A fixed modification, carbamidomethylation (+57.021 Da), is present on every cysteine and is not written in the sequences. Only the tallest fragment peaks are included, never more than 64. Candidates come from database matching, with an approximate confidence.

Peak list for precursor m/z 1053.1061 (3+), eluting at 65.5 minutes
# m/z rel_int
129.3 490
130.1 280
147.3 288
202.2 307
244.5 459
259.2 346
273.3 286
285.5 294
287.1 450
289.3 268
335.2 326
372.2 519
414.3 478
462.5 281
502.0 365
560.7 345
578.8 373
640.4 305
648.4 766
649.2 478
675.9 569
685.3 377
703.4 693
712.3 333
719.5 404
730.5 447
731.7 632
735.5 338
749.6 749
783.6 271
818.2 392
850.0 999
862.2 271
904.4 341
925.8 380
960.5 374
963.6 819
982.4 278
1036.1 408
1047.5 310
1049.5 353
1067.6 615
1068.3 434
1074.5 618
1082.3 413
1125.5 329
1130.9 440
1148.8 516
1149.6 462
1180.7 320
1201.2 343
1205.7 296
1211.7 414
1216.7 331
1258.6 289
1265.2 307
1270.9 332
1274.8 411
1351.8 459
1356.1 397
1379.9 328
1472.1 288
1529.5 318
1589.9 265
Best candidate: QREMLM(ox)EDVGSEEEQEEEDEAPFQEK
Confidence: 0.75
Lower-ranked matches: QREM(ox)LMEDVGSEEEQEEEDEAPFQEK (prob. 0.10)
These differ only in where the modification sits.
From protein: Nuclear ubiquitous casein and cyclin-dependent kinase substrate 1 (NUCKS1, Q9H1E3) | Location: 103-128
Matched peaks for the first candidate: 963.6 is y8; 648.4 is y5; 129.3 is y1-H2O; 414.3 is b3; 719.5 is y6; 1049.5 is b8; 904.4 is b15++; 1047.5 is prec-H2O+++; 1205.7 is b10; 285.5 is b2; 147.3 is y1; 273.3 is b4++

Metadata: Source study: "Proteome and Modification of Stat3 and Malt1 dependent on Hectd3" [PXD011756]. Species sampled: Homo sapiens. Experimental condition: strain: HEK293T; material: cells; treatment: Xpress-Hectd3 co-transfection; bait: Flag-Stat3 with HA-ubiquitin; extract: anti-Flag immunoprecipitation. Cleavage enzyme: trypsin. Instrument used: LTQ FT. Fragmentation used: HCD. Expect fragment mass errors of up to 0.5 m/z.